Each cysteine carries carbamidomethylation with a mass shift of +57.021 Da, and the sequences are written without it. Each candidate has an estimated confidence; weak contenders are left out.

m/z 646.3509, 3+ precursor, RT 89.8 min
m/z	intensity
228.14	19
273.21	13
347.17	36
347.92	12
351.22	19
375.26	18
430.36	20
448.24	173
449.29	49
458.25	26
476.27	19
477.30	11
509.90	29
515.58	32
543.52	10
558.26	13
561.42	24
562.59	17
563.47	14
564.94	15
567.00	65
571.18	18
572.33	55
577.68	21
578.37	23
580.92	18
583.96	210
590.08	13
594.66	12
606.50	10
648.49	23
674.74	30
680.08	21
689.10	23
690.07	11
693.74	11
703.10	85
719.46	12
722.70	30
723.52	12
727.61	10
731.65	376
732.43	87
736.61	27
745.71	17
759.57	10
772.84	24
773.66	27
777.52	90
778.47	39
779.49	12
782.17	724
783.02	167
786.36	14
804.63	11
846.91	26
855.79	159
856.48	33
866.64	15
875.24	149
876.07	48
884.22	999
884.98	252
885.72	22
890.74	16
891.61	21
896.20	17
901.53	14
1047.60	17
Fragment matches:
448.24: y4
561.42: y5
648.49: y6
777.52: y7
509.90: y9++
703.10: y13++
731.65: y14++
782.17: y15++
855.79: y16++
884.22: y17++
689.10: b14++
875.24: y17-H2O++
458.25: b5-H2O
347.17: a4
449.29: y4 isotope
778.47: y7 isotope
Candidate peptides: {"GLGFTGGTIDKLESIPGFK": "99%"}
PTMs: none
Precursor mass error: +0.2 ppm
Explained intensity: 64%
Backbone bonds with an ion: 10 of 18
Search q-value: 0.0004
Source protein: Pyrimidine-nucleoside phosphorylase (deoA, Q601A4)
Protein positions: 113-131
Protein's organism: Mesomycoplasma hyopneumoniae

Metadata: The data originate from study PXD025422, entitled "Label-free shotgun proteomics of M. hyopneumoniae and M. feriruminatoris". Species in the dataset: Mesomycoplasma hyopneumoniae 232 and Mycoplasma feriruminatoris. The proteins were cleaved with trypsin. Run on LTQ Orbitrap Velos, fragmented with CID. Low-resolution MS/MS; allow 0.5 m/z on fragment masses.